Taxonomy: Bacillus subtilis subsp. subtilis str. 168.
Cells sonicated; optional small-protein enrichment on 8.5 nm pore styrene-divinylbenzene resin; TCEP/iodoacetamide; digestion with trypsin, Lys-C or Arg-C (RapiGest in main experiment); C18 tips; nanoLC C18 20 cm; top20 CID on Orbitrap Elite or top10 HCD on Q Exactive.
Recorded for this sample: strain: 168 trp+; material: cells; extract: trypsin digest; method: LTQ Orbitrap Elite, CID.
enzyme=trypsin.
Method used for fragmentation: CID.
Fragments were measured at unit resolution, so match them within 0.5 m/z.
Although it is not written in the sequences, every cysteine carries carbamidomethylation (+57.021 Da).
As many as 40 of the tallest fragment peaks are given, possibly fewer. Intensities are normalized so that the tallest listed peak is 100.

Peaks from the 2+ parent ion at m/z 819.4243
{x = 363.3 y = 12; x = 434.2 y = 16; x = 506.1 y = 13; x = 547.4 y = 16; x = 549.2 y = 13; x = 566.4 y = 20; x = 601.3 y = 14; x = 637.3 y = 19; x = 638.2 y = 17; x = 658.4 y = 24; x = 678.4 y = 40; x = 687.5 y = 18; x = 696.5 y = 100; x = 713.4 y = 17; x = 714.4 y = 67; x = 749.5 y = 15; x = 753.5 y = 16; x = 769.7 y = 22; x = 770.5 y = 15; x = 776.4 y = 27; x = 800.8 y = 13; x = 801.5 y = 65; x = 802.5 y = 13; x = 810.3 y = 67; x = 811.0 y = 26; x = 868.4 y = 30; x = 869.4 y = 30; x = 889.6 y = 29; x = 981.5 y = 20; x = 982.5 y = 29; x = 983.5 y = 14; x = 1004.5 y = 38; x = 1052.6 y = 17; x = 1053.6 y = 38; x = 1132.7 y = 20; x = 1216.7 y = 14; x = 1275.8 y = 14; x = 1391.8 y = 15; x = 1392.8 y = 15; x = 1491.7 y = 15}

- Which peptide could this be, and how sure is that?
  VFSGDKDLTQLATDK
Confidence in the match: 0.99

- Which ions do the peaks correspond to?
  363.3 [y3 or a4] | 434.2 [y4] | 547.4 [y5] | 658.4 [y6-NH3] | 687.5 [y13-H2O^2+] | 696.5 [y13^2+] | 749.5 [b7] | 776.4 [y7] | 810.3 [parent-H2O^2+] | 889.6 [y8] | 1004.5 [y9] | 1132.7 [y10] | 1275.8 [b12] | 1391.8 [y13] | 1392.8 [y13 13C] | 1491.7 [b14]

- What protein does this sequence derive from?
  DNA polymerase I (polA, O34996), residues 132 to 146.